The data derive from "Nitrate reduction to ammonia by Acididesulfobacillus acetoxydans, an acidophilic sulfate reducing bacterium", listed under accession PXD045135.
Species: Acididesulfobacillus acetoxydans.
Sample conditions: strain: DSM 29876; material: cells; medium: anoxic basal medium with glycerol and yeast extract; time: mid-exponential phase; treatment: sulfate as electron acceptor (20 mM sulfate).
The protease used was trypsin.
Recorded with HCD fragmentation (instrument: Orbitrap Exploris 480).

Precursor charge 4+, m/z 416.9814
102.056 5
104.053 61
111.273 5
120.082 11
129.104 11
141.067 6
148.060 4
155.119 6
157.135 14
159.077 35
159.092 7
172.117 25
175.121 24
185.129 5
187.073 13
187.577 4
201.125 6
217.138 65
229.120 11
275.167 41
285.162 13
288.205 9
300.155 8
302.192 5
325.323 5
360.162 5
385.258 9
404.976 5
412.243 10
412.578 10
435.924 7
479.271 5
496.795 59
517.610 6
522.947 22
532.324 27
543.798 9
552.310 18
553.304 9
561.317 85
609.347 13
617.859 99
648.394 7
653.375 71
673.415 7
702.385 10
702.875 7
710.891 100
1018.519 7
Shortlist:
#1 MIDALEYRAWKLR	0.99
Calculated mass: 1663.8868 Da | Explained intensity: 75% | Bond coverage: 8 of 12 | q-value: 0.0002 | From protein: Carbon monoxide dehydrogenase (DEACI_1305, A0A8S0WZ83) | Organism: Acididesulfobacillus acetoxydans | Neutral mass: 1663.896 Da | Residues whose order the peaks leave open: M1-I2, Y7-R8, A9-K11
Fragment ions: 102.06: E immonium; 104.05: M immonium; 157.14: int(AL-CO); 159.08: int(DA-CO); 159.09: W immonium; 175.12: y1; 185.13: int(AL); 187.07: int(DA); 201.13: int(ID-CO); 217.14: a2; 229.12: int(ID); 288.21: y2; 300.16: int(IDA); 360.16: b3; 412.24: y9+++; 412.58: y9+++ 13C; 435.92: y10+++; 496.80: y7++; 552.31: y8-H2O++; 561.32: y8++; 609.35: y9-NH3++; 617.86: y9++; 653.38: y10++; 673.42: y5; 702.39: y11-NH3++; 710.89: y11++